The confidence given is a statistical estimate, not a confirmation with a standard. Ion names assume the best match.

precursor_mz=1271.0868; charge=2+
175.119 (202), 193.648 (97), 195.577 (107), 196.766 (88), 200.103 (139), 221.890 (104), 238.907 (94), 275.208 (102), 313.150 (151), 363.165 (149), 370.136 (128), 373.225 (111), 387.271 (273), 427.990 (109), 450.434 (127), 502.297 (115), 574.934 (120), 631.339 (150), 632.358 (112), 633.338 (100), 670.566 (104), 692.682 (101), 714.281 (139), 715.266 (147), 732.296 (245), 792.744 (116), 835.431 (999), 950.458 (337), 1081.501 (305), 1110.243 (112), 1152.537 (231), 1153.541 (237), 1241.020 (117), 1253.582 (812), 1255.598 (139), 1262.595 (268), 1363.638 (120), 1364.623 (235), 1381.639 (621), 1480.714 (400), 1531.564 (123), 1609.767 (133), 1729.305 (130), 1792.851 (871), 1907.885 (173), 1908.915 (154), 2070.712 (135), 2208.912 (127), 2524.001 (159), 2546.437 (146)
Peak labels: 175.119 y1 | 387.271 y3 | 502.297 y4 | 631.339 y5 | 835.431 y7 | 950.458 y8 | 1081.501 y9 | 1152.537 y10 | 1253.582 y11 | 1381.639 y12 | 1480.714 y13 | 1792.851 y16 | 200.103 b2 | 363.165 b3 | 1363.638 y12-H2O | 1364.623 y12-NH3 | 732.296 b7-NH3 | 313.150 int. PSQ | 1153.541 y10 13C
Leading candidate: QAYTGNNPSQVQTAMDGFEDVIR
Estimated probability: 99%
Alternative assignments: none
Molecular formula: C107H165N31O39S

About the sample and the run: The sample analysed here came from Dicentrarchus labrax. Sample conditions: material: liver; time: 85 days of feeding. The protease used was trypsin. The instrument in this experiment was Q Exactive.